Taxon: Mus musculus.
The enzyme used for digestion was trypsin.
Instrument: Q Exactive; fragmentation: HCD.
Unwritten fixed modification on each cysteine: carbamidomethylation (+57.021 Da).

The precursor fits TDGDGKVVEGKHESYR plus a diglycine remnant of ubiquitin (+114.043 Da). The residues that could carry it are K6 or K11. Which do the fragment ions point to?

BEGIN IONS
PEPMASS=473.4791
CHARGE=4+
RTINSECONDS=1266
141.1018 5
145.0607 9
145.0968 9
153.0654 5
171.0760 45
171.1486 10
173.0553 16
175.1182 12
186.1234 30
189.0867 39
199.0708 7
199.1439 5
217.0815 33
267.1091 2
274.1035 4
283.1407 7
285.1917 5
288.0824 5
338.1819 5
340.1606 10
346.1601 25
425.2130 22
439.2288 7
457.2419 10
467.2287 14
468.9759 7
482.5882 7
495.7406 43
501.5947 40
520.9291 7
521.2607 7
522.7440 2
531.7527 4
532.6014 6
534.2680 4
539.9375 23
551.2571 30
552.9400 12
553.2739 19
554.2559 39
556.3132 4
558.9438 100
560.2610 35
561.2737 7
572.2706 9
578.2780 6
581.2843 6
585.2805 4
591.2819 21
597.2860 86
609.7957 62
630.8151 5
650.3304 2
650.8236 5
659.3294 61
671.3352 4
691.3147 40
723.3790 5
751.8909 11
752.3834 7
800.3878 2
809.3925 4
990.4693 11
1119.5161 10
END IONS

Localized to K11: TDGDGKVVEGK[+114.0429]HESYR. A modification at K11 accounts for y7(2+) at 495.7406, y9(2+) at 609.7957 and y10(2+) at 659.3294, whereas one at K6 does not.

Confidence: almost certain, 99%
Explained peaks:
- 145.0607: int. DG-28
- 171.1486: int. VV-28
- 173.0553: int. DG
- 175.1182: y1
- 186.1234: int. GK
- 189.0867: a2
- 199.0708: b2-18
- 199.1439: int. VV
- 217.0815: b2
- 267.1091: int. HE
- 274.1035: b3
- 285.1917: int. GKV
- 288.0824: int. DGD
- 338.1819: y2
- 346.1601: y5(2+)
- 425.2130: y3
- 467.2287: y6(2+)
- 468.9759: prec-18(4+)
- 482.5882: y11(3+)
- 495.7406: y7(2+)
- 501.5947: y12(3+)
- 539.9375: y13(3+)
- 551.2571: y8-18(2+)
- 554.2559: y4
- 558.9438: y14(3+)
- 560.2610: y8(2+)
- 597.2860: y15(3+)
- 609.7957: y9(2+)
- 650.3304: y10-18(2+)
- 659.3294: y10(2+)
- 691.3147: y5
- 723.3790: y11(2+)
- 751.8909: y12(2+)
- 990.4693: y7
- 1119.5161: y8